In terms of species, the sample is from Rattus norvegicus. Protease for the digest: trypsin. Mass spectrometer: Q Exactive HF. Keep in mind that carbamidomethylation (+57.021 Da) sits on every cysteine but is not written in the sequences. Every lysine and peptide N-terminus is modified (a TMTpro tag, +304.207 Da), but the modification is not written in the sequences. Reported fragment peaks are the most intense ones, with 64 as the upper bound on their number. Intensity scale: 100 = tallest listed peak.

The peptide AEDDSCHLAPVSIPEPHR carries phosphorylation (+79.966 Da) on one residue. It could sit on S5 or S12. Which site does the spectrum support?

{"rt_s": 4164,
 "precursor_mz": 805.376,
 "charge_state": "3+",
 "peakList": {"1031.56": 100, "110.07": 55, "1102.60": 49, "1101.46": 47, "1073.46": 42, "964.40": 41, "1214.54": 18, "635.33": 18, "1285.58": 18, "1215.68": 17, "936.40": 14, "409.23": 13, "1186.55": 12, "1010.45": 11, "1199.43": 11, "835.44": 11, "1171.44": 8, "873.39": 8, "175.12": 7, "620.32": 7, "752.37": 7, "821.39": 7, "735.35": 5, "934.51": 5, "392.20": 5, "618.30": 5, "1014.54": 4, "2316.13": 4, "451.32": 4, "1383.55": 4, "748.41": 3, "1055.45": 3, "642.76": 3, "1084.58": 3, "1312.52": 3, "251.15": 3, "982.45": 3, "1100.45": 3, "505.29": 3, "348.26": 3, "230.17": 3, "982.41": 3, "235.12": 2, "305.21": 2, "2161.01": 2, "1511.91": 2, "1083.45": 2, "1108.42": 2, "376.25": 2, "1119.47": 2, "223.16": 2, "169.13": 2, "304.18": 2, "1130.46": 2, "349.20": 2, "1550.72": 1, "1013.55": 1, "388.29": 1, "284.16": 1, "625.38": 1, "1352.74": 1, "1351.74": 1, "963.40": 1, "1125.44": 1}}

Modification site S5, peptide AEDDS[+79.9663]CHLAPVSIPEPHR. Looking at y9 at 1031.56, y10 at 1102.60 and y11 at 1215.68, the match is with S5, not with S12.

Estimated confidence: 0.99
Fragment annotation: y1 (175.12), y3 (409.23), y5 (635.33), y6 (748.41), y7 (835.44), y8 (934.51), y9 (1031.56), y10 (1102.60), y11 (1215.68), y12 (1352.74), b1 (376.25), b2 (505.29), b3 (620.32), b4 (735.35), b7 (1199.43), b8 (1312.52), b9 (1383.55), y3-NH3 (392.20), y5-NH3 (618.30), y9-H2O (1013.55), y9-NH3 (1014.54), y10-H2O (1084.58), b6-H3PO4 (964.40), b7-H3PO4 (1101.46), b8-H3PO4 (1214.54), b9-H3PO4 (1285.58), a1 (348.26), a7 (1171.44), int(HL-CO) (223.16), int(PH) (235.12), int(HL) (251.15), int(PVS) (284.16), H immonium (110.07), intact tag (305.21)